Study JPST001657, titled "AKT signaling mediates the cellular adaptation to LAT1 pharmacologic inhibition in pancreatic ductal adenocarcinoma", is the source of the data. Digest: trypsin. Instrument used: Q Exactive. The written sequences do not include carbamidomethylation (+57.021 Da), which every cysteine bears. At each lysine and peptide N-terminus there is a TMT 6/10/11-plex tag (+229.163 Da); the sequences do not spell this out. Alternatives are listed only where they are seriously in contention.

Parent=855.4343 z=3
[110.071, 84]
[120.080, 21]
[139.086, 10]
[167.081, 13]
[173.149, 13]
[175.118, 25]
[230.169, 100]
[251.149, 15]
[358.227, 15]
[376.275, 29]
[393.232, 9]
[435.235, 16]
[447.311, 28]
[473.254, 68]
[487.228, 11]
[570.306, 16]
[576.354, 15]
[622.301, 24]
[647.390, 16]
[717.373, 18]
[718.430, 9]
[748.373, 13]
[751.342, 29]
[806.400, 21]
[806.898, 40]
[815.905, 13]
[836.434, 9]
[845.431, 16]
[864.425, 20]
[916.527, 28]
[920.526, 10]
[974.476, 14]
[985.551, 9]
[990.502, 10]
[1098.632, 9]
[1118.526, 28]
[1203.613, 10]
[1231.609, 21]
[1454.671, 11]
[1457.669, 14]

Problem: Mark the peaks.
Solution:
  376.275 y1+
  447.311 y2+
  576.354 y3+
  647.390 y4+
  718.430 y5+
  916.527 y7+
  358.227 b1+
  473.254 b2+
  570.306 b3+
  717.373 b4+
  845.431 b5+
  974.476 b6+
  1118.526 b8+
  1231.609 b9+
  985.551 y8-H3PO4+
  1098.632 y9-H3PO4+
  1203.613 a9+
  251.149 LH internal
  110.071 H immonium
  120.080 F immonium
  230.169 intact tag

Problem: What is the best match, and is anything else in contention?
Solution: QDPFQESGLHLS[+79.9663]PTAAEAK
Assignment confidence: 99%
Runners-up: n/a

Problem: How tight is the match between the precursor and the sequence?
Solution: Theoretical m/z 855.4315; mass error +3.3 ppm.

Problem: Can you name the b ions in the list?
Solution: b1, b2, b3, b4, b5, b6, b8 and b9.